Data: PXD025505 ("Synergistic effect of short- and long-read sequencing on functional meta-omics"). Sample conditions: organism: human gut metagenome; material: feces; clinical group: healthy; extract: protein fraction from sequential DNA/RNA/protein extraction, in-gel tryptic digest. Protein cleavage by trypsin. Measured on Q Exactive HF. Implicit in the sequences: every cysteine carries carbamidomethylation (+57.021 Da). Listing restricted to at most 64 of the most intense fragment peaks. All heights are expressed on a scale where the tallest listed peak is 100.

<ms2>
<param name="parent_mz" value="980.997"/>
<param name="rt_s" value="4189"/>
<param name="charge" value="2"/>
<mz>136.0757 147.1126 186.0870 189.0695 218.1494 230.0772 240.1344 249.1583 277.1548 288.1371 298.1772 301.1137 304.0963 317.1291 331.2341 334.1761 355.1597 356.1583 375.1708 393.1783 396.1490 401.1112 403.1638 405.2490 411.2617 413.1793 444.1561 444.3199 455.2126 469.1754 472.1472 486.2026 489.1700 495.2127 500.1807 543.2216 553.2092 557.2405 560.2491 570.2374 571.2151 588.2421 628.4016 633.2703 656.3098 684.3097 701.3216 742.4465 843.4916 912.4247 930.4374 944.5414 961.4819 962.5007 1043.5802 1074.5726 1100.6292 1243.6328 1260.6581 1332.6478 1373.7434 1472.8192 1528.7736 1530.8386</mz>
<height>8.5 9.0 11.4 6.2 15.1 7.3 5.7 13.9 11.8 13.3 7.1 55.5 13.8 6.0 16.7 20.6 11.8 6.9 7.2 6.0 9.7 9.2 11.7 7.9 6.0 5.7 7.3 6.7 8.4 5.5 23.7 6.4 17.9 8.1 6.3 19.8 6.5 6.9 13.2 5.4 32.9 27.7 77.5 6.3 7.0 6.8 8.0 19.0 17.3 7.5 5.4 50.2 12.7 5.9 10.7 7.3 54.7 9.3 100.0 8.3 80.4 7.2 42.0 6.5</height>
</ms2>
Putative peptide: ANDMGVICGVTTNPSLIAK - 99%
Modifications: only the fixed ones | Elemental formula: C82H141N23O28S2 | Monoisotopic mass: 1959.9758 Da | Share of listed intensity explained: 69% | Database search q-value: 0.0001 | Precursor neutral mass: 1959.979 Da | Residues the ladder does not order: A1-N2, M4-G5, G9-V10, P14-S15
Annotated peaks:
y_1: 147.11
y_2: 218.15
y_3: 331.23
y_4: 444.32
y_6: 628.40
y_7: 742.45
y_8: 843.49
y_9: 944.54
y_11: 1100.63
y_12: 1260.66
y_13: 1373.74
y_14: 1472.82
b_2: 186.09
b_3: 301.11
b_5: 489.17
b_6: 588.24
b_7: 701.32
y_12-NH3: 1243.63
b_5-NH3: 472.15
b_6-H2O: 570.24
b_6-NH3: 571.22
a_6: 560.25
int MG: 189.07
int ND: 230.08
int MGV: 288.14
int PSL: 298.18
int DMG: 304.10
int CGV: 317.13
int DMGV: 403.16
int PSLI: 411.26